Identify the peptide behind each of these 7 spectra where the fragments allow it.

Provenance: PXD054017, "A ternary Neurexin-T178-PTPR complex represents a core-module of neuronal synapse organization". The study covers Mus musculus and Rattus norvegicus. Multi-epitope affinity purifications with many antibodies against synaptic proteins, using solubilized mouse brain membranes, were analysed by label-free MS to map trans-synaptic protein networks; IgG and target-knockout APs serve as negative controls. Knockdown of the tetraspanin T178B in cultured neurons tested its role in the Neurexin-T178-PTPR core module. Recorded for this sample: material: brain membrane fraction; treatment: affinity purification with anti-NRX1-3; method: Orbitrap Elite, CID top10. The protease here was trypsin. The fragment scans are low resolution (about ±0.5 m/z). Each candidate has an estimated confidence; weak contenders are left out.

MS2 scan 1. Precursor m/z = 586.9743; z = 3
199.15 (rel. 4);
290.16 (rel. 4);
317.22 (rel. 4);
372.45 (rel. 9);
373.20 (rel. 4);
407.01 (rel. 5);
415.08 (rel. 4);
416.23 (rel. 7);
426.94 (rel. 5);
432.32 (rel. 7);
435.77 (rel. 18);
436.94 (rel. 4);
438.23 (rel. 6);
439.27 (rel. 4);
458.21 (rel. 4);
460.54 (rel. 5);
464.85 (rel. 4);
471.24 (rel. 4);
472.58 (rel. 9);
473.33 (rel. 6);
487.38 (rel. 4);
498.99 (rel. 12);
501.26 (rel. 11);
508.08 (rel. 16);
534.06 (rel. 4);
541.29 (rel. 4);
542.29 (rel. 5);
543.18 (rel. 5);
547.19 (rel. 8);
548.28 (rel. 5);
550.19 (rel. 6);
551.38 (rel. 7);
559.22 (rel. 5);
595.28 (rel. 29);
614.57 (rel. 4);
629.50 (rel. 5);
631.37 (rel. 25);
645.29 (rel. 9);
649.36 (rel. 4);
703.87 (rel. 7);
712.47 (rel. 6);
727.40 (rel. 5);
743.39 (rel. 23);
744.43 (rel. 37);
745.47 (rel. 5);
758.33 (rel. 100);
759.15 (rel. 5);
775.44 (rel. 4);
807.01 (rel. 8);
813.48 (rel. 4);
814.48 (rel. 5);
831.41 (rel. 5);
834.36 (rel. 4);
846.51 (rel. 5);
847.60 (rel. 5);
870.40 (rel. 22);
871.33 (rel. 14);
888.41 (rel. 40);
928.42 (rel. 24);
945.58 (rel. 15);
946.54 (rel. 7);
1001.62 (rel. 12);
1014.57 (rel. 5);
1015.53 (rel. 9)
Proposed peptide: (cam)-LFQGQLSGLYYDGLK, fair, 70%
Measured neutral mass: 1757.901 Da
Labelled peaks: a2 290.16 | y3 317.22 | b7^2 416.23 | y4 432.32 | b8-18^2 435.77 | y8^2 464.85 | b9^2 501.26 | y9^2 508.08 | y5 595.28 | b5 631.37 | b6-17 727.40 | b6 744.43 | b6 13C 745.47 | y6 758.33 | y6 13C 759.15 | b14^2 807.01 | b7 831.41 | b8-18 870.40 | b8-18 13C 871.33 | b8 888.41 | y8 928.42 | b9 1001.62 | y9 1015.53

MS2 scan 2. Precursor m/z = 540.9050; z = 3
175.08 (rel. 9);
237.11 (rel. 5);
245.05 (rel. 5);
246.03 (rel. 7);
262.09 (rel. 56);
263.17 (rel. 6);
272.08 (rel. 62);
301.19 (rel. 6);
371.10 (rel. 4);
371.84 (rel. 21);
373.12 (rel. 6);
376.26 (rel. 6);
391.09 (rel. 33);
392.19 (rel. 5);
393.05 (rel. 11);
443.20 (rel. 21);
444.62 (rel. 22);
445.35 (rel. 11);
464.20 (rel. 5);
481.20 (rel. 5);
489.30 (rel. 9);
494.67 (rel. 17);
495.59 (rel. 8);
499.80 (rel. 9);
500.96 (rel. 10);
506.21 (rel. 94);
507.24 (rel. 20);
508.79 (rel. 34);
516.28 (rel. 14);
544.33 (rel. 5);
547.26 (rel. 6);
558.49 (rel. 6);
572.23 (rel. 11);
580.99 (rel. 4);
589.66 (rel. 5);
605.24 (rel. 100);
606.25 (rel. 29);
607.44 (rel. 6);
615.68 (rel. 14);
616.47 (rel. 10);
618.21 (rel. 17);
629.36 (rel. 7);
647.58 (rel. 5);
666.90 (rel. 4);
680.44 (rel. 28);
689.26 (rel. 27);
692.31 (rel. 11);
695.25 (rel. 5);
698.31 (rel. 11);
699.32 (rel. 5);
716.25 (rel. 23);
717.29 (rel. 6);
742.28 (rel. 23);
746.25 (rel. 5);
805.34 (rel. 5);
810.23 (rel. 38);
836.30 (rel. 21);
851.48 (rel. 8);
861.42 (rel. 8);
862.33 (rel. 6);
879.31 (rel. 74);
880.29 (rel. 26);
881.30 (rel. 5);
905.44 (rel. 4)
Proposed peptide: (cam)-NRDEGSYHVDESR, tentative, 60%; NRD(cam)EGSYHVDESR, speculative, 5%
These differ only in where the modification sits.
Measured neutral mass: 1619.693 Da
Labelled peaks, assuming the first: y1 175.08 | y2-17 245.05 | y2 262.09 | y6^2 371.84 | y3-18 373.12 | y3 391.09 | y3 13C 392.19 | b3 443.20 | b8-18^2 499.80 | y4 506.21 | y4 13C 507.24 | b8^2 508.79 | y9-18^2 516.28 | b4 572.23 | y10^2 589.66 | y5 605.24 | y5 13C 606.25 | b10^2 615.68 | b5 629.36 | b11^2 680.44 | b6 716.25 | b6 13C 717.29 | y6 742.28 | b7 879.31 | b7 13C 880.29 | y7 905.44

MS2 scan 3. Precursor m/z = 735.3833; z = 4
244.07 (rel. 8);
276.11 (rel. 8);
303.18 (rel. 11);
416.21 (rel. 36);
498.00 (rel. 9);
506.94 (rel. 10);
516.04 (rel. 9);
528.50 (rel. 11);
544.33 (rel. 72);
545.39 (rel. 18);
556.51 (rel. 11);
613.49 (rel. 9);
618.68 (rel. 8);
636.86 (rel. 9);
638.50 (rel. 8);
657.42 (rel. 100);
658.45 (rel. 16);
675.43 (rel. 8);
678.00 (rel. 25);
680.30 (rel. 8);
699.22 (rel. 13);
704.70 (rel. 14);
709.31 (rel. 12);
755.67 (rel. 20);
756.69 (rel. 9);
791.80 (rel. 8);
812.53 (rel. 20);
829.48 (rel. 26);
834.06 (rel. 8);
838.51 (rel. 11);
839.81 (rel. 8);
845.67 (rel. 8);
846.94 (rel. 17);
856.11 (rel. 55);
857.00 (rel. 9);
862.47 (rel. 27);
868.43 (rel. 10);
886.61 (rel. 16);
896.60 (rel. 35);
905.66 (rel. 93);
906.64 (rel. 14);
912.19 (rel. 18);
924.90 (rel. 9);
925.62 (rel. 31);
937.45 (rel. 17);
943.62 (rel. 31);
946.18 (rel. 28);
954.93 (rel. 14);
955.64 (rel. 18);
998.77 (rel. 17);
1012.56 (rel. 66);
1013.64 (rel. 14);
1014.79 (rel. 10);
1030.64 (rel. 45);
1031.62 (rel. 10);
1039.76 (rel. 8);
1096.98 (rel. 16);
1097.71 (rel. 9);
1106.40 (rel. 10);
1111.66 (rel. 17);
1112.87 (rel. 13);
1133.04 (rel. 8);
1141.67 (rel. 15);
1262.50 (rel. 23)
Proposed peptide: LQM(ox)QMHLRGLQN(deam)SASDLRGQLQQLR, speculative, 20%; LQ(deam)MQM(ox)HLRGLQNSASDLRGQLQQLR, speculative, 15%; LQ(deam)M(ox)QMHLRGLQNSASDLRGQLQQLR, speculative, 15%; LQM(ox)QMHLRGLQ(deam)NSASDLRGQLQQLR, speculative, 10%
These differ only in where the modification sits.
Measured neutral mass: 2937.504 Da
Labelled peaks, assuming the first: y3 416.21 | y4 544.33 | y4 13C 545.39 | b9^2 or y9^2 556.51 | y5 657.42 | y5 13C 658.45 | b16-18^2 or y16-18^2 905.66 | y9 1111.66 | b20^2 1141.67

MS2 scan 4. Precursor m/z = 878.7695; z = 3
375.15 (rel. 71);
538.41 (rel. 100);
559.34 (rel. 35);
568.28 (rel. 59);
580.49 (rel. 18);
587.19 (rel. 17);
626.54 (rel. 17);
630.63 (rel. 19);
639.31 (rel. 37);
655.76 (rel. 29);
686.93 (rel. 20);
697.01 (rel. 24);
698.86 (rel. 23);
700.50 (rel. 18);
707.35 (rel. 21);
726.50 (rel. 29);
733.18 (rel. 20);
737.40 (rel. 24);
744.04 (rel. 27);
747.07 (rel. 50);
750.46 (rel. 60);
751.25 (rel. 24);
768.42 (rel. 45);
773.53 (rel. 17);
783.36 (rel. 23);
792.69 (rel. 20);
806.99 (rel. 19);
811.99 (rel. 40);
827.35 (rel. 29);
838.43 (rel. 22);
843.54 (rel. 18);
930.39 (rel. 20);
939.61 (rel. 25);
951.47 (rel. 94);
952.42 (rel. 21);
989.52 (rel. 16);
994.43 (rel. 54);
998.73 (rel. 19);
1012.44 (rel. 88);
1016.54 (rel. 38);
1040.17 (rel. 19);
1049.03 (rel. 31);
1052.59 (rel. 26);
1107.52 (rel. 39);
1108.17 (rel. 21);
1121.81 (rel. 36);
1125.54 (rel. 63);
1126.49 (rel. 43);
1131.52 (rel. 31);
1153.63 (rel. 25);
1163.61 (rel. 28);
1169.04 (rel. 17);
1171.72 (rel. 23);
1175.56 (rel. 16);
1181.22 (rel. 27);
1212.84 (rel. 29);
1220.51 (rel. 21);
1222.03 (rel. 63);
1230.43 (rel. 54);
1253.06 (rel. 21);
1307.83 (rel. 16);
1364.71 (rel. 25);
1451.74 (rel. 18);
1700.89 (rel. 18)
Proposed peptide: (cam)-HNVDDSLLTTVGSLLEDETYTVR, tentative, 40%; H(cam)NVDDSLLTTVGSLLEDETYTVR, speculative, 15%; HNVDD(cam)SLLTTVGSLLEDETYTVR, speculative, 10%; HNVD(cam)DSLLTTVGSLLEDETYTVR, speculative, 10%
These differ only in where the modification sits.
Measured neutral mass: 2633.287 Da
Labelled peaks, assuming the first: y3 375.15 | y4 538.41 | y5 639.31 | b12^2 655.76 | b13^2 698.86 | b6-18 707.35 | y6 768.42 | y14-17^2 or y14-18^2 783.36 | b15^2 811.99 | b7 838.43 | b8 951.47 | b8 13C 952.42 | b18-18^2 989.52 | y8-18 994.43 | b18^2 998.73 | y8 1012.44 | b19-18^2 1040.17 | b19^2 1049.03 | b9 1052.59 | y9-18 1107.52 | y9 1125.54 | y9 13C 1126.49 | b10 1153.63 | y21^2 1163.61 | b21^2 1181.22 | y22^2 1220.51 | b22^2 1230.43 | y12-18 1364.71

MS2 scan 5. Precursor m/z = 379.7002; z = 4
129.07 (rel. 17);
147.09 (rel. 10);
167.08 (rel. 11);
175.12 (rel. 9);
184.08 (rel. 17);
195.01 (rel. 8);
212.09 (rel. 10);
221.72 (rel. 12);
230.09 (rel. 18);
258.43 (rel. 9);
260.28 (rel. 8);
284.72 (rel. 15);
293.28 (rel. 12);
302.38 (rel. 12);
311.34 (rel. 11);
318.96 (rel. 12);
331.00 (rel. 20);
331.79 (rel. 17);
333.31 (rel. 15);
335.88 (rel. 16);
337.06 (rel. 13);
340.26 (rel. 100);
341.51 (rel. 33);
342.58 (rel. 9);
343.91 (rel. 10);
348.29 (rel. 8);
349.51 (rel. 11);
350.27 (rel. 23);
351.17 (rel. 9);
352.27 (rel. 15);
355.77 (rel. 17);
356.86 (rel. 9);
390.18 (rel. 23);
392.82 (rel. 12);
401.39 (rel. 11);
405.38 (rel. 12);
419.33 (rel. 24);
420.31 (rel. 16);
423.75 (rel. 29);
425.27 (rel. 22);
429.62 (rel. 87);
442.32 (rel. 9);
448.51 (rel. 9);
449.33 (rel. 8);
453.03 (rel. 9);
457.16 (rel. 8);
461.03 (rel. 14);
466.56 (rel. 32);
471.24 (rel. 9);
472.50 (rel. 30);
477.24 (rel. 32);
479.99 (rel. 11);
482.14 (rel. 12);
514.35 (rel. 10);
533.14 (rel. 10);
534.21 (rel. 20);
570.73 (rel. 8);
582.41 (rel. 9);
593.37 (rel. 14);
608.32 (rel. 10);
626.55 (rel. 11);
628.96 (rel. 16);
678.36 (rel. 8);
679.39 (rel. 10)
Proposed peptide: TQAQRN(deam)HPNHALK, fair, 75%; TQAQ(deam)RNHPNHALK, speculative, 20%
These differ only in where the modification sits.
Measured neutral mass: 1514.772 Da
Labelled peaks, assuming the first: y1 147.09 | b2-18 212.09 | b2 230.09 | y2 260.28 | b5^2 293.28 | y6^2 340.26 | b7^2 419.33 | y11^3 429.62 | y8^2 466.56 | y5 582.41 | b10^2 593.37 | y10^2 608.32 | b11^2 628.96 | y6 679.39

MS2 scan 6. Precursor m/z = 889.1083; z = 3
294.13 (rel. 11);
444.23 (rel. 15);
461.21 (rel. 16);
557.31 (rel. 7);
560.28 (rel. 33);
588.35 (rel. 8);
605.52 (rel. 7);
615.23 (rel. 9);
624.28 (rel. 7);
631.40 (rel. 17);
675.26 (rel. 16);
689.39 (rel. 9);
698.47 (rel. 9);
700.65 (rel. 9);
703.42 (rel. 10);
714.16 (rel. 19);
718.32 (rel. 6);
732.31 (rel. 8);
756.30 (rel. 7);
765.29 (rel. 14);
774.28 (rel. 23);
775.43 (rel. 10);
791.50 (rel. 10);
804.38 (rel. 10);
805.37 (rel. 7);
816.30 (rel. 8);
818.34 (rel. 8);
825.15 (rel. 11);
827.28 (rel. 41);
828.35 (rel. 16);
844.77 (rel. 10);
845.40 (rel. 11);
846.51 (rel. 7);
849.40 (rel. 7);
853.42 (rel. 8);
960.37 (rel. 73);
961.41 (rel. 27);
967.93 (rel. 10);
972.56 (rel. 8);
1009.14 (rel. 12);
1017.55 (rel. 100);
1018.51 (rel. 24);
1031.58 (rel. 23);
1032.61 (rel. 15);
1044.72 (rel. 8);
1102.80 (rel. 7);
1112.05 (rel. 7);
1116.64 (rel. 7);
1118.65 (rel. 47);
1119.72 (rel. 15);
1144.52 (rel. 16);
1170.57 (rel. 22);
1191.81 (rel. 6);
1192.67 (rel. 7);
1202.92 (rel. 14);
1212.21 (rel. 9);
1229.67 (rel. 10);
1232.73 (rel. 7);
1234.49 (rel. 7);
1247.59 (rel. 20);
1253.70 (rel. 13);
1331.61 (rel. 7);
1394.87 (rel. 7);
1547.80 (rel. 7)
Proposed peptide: (cam)-C(cam)ENVATLDPITFETPESFISLPK, fair, 70%; C(cam)E(cam)NVATLDPITFETPESFISLPK, speculative, 5%
These differ only in where the modification sits.
Measured neutral mass: 2664.303 Da
Labelled peaks, assuming the first: y4 444.23 | b3 461.21 | y5 557.31 | b4 560.28 | y11^2 624.28 | b5 631.40 | b6 732.31 | b13-18^2 765.29 | b13^2 774.28 | y7 791.50 | b14^2 825.15 | b7 845.40 | b7 13C 846.51 | y15^2 853.42 | b8 960.37 | b8 13C 961.41 | y17^2 967.93 | b17-18^2 972.56 | y18-18^2 1009.14 | y9 1017.55 | y9 13C 1018.51 | y19-18^2 1044.72 | y10 1118.65 | y10 13C 1119.72 | b10 1170.57 | y11-18 1229.67 | y11 1247.59 | y12 1394.87 | b13 1547.80

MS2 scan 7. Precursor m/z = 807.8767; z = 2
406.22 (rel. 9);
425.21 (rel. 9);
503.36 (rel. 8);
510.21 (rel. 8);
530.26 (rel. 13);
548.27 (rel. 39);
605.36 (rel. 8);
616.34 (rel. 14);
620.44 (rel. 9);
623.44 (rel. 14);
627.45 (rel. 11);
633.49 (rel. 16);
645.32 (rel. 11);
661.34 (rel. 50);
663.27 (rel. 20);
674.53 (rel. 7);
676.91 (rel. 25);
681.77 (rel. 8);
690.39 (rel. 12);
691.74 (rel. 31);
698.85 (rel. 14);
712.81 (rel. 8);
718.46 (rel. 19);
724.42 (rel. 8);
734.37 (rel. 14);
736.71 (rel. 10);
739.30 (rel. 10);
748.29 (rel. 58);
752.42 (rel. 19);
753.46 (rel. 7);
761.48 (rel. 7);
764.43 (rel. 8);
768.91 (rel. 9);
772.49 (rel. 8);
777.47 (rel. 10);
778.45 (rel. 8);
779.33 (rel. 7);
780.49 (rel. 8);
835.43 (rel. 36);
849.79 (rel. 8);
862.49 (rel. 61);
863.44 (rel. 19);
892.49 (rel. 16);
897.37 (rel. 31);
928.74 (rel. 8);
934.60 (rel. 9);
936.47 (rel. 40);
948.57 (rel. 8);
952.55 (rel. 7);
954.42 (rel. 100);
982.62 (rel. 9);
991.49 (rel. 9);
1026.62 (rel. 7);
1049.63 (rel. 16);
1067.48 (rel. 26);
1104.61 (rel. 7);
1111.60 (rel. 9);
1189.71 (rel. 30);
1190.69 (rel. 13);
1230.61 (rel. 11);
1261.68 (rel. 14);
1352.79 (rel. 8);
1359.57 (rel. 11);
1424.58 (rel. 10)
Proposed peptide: AALEYLGSFD(cam)HYAT, tentative, 45%; AALEYLGSFDH(cam)YAT, speculative, 30%
These differ only in where the modification sits.
Measured neutral mass: 1613.739 Da
Labelled peaks, assuming the first: b5-18 530.26 | b5 548.27 | y5-18 645.32 | b6 661.34 | y5 663.27 | a7 690.39 | b12^2 712.81 | b7 718.46 | b13^2 748.29 | y13^2 772.49 | y7 897.37 | b9 952.55 | y8 954.42 | y9 1067.48 | y10 1230.61 | b11 1261.68 | y11 1359.57 | b12 1424.58